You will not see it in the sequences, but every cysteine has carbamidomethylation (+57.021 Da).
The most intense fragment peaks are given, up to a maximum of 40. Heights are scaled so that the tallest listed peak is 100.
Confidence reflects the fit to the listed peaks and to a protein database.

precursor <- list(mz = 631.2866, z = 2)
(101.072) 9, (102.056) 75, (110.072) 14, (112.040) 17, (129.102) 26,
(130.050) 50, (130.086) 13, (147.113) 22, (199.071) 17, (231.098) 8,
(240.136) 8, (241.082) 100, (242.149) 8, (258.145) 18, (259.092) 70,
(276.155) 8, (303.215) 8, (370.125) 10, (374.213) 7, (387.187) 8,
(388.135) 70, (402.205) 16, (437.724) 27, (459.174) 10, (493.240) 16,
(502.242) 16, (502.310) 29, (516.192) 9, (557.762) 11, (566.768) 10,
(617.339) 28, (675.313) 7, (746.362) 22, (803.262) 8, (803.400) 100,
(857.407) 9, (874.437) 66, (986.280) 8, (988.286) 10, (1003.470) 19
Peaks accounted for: 101.07 imm Q, 102.06 a1, 129.10 y1-H2O, 130.05 b1, 130.09 y1-NH3, 147.11 y1, 231.10 a2, 241.08 b2-H2O, 259.09 b2, 303.22 y2, 370.13 b3-H2O, 388.14 b3, 402.21 y7^2, 437.72 y8^2, 459.17 b4, 493.24 y9-H2O^2, 502.24 y9^2, 502.31 y4, 516.19 b5, 557.76 y10-H2O^2, 566.77 y10^2, 617.34 y5, 803.40 y7, 857.41 y8-NH3, 874.44 y8, 1003.47 y9
Suggested sequence: (+42.01)-SEEAGEDAQRK
Estimated confidence: 0.99
Modifications: acetylation on the N-terminus
Molecular formula: C49H80N16O23
Calculated mass: 1260.5582 Da
Mass error: +0.3 ppm
Matched intensity: 84%
Bonds covered: 9 of 10
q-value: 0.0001
Neutral mass: 1260.559 Da

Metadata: Digested with trypsin. Method used for fragmentation: HCD.